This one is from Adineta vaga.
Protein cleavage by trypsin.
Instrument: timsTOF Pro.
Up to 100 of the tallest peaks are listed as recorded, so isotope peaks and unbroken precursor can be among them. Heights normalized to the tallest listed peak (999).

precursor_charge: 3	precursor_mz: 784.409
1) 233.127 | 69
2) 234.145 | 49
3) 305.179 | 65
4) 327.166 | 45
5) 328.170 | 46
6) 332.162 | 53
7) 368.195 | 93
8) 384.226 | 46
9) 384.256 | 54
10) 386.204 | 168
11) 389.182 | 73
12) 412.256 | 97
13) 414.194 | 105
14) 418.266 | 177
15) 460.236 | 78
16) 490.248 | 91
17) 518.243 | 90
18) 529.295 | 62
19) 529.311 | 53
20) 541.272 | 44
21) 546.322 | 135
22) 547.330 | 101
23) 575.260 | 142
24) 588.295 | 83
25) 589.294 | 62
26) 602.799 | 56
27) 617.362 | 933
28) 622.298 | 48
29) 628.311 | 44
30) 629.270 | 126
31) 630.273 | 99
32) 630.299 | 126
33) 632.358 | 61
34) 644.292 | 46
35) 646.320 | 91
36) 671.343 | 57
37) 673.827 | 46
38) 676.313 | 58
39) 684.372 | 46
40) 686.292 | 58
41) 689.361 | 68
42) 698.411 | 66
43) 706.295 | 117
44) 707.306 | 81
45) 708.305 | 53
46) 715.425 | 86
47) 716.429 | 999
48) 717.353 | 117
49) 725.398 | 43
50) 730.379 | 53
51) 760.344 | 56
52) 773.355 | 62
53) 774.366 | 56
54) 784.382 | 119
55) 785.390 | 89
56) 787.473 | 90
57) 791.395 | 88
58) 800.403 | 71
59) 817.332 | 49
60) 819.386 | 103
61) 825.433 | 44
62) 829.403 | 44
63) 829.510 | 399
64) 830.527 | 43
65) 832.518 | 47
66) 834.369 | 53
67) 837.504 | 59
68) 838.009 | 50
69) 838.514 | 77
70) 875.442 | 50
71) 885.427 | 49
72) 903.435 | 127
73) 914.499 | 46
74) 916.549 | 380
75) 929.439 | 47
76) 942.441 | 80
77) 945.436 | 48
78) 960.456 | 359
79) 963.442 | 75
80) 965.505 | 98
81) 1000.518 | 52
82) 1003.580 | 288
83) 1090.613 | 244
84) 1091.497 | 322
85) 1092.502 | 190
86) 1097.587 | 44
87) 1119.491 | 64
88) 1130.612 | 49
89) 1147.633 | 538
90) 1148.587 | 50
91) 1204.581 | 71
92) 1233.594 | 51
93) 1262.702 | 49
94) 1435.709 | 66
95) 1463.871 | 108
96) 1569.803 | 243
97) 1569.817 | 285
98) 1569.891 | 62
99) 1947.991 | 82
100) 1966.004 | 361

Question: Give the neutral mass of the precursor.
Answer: By the relation M = (m/z − 1.00728) × 3, M is 2350.205 Da.

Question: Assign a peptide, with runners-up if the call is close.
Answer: GTVQPYAWGMIGSSSLVAQLASK (99%)

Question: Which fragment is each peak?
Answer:
mz,ion
234.15,y2
305.18,y3
332.16,internal PYA
368.20,b4-H2O
384.23,internal AQLA
386.20,b4
389.18,internal QPY
412.26,internal LVAQ
418.27,y4
518.24,internal PYAW
529.30,y5-NH3
546.32,y5
547.33,y5 M+1
575.26,internal PYAWG
617.36,y6
628.31,b6-H2O
646.32,b6
689.36,a7
698.41,y7-H2O
716.43,y7
717.35,b7
829.51,y8
875.44,a8
885.43,b8-H2O
903.44,b8
916.55,y9
942.44,b9-H2O
960.46,b9
1003.58,y10
1090.61,y11
1091.50,b10
1092.50,b10 M+1
1130.61,y12-NH3
1147.63,y12
1204.58,b11
1947.99,y19-H2O
1966.00,y19